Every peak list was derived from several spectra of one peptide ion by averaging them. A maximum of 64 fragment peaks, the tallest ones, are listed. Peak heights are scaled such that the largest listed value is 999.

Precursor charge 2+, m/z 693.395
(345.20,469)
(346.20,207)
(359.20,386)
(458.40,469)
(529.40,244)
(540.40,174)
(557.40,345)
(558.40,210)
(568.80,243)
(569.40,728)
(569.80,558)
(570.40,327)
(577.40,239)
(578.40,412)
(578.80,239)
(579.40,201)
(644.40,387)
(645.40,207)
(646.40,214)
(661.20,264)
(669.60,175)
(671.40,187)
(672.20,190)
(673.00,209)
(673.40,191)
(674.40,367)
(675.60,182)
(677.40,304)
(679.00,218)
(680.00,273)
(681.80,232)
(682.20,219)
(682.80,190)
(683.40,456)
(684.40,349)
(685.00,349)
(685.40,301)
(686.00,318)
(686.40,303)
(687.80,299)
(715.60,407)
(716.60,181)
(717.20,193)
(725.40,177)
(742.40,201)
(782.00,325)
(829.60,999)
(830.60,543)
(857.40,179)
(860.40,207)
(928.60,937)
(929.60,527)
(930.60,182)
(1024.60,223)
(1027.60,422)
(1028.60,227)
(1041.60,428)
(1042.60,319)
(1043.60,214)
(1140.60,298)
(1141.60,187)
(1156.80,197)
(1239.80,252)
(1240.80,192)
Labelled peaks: [(345.20, "y3 +VVK"), (529.40, "y5 +AI"), (644.40, "y6 +D"), (715.60, "y7 +A"), (829.60, "y8 +N"), (928.60, "y9 +V"), (1027.60, "y10 +V"), (578.40, "y11(2+) +Q"), (359.20, "b3 +VMQ"), (557.40, "b5 +VV"), (671.40, "b6 +N"), (742.40, "b7 +A"), (857.40, "b8 +D"), (1041.60, "b10 +AI"), (1140.60, "b11 +V"), (1239.80, "b12 +V"), (540.40, "b5-17"), (725.40, "b7-17"), (1024.60, "b10-17"), (458.40, "y4 or b4"), (645.40, "y6 iso1"), (716.60, "y7 iso1"), (830.60, "y8 iso1"), (929.60, "y9 iso1"), (1028.60, "y10 iso1"), (1042.60, "b10 iso1"), (1141.60, "b11 iso1"), (1240.80, "b12 iso1")]
Top candidate: VMQVVNADAIVVK
How sure: 0.99
Mods: none
Molecular formula: C61H108N16O18S
Calculated monoisotopic mass: 1384.7748 Da
Taxon: Danio rerio

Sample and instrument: The analysed material came from Danio rerio. Ions fragmented via CID. The fragment scans are low resolution (about ±0.5 m/z).